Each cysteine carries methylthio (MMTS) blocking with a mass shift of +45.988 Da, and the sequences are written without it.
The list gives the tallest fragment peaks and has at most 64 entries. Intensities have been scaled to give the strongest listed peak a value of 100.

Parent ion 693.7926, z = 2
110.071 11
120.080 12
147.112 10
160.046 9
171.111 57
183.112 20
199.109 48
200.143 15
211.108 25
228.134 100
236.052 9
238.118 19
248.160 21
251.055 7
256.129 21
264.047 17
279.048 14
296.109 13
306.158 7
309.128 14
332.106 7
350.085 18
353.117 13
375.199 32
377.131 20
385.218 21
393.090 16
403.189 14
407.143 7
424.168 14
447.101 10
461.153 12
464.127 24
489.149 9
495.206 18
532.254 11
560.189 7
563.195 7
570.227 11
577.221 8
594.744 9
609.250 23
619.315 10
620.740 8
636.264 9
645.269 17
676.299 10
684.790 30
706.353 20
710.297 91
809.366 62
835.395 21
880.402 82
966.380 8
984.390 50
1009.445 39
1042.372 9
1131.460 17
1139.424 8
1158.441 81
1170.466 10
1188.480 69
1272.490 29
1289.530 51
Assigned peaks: 147.112 -> y1, 248.160 -> y2, 385.218 -> y3, 619.315 -> y5, 706.353 -> y6, 835.395 -> y7, 984.390 -> y8, 1131.460 -> y9, 1188.480 -> y10, 594.744 -> y10^2, 1289.530 -> y11, 645.269 -> y11^2, 199.109 -> b2, 256.129 -> b3, 1139.424 -> b10, 620.740 -> b11^2, 966.380 -> y8-H2O, 1170.466 -> y10-H2O, 1272.490 -> y11-NH3, 636.264 -> y11-H2O^2, 238.118 -> b3-H2O, 171.111 -> a2, 228.134 -> a3, 684.790 -> p-H2O^2, 279.048 -> int CE, 110.071 -> Imm-H, 120.080 -> Imm-F
Peptide: PTGFCESSFHTK
ID confidence: high, 99%
Modifications: only the fixed ones
Formula: C60H87N15O19S2
Monoisotopic mass: 1385.5744 Da
Precursor error: -2.7 ppm
Share of listed intensity explained: 47%
Bonds covered: 10 of 11
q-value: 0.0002
Source protein: ShKT domain-containing protein (HPBE_LOCUS25670, A0A183GSK1)
Location: 43-54
Species: Heligmosomoides polygyrus
Observed mass: 1385.571 Da
Specificity: one end was not made by the enzyme
Order taken from the database: S8-F9

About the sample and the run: The sample under study is from Heligmosomoides polygyrus bakeri. Proteins were cut into peptides with trypsin. MS/MS acquired on LTQ Orbitrap Elite.